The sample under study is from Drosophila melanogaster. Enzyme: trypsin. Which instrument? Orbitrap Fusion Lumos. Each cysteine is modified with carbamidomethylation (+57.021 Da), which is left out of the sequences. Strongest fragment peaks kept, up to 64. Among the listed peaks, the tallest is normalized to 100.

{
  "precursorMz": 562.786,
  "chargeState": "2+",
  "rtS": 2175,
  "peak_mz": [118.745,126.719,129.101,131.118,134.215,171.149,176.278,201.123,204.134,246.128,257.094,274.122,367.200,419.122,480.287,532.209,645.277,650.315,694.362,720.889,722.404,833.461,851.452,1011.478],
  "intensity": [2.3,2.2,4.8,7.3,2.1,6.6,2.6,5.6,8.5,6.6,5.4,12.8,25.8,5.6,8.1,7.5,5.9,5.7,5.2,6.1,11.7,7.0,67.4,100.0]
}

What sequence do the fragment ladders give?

The neutral mass is 1123.557 Da for the 2+ precursor at m/z 562.786.

Take water plus a proton (19.018) as the start and read the y series from the C-terminus:
y2 204.134: +185.116 = a gap that may be G + K (this step gives no order)
y3 367.200: +163.066 = Y
y4 480.287: +113.087 = L/I
y6 722.404: +242.117 = a gap that may be E + L/I, or N + Q (this step gives no order)
y7 851.452: +129.048 = E
y8 1011.478: +160.026 = C(+57.02)
Beyond the last y ion, up to the whole peptide (MH+): 113.09 = L/I

We read the b series from the N-terminus, starting from a proton (1.007):
b2 274.122: +273.115 = a gap that may be C(+57.02) + L/I, or S + W (this step gives no order)
b4 532.209: +258.087 = tentatively E + E

The complement of y 722.404 lies 129.04 from b 532.209: E
The complement of y 480.287 lies 113.08 from b 532.209: L/I

From these steps alone: LCEELLY[185.116 Da]. L is written for L/I.

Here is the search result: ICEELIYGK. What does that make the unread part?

185.116 = GK (calculated 185.116)
Its calculated mass is 1123.558 Da, and the precursor gives 1123.557.

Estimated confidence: almost certain, 99%
Assigned peaks: 204.134 y2; 367.200 y3; 480.287 y4; 722.404 y6; 851.452 y7; 1011.478 y8; 274.122 b2; 532.209 b4; 129.101 y1-H2O; 246.128 a2; 419.122 int CEE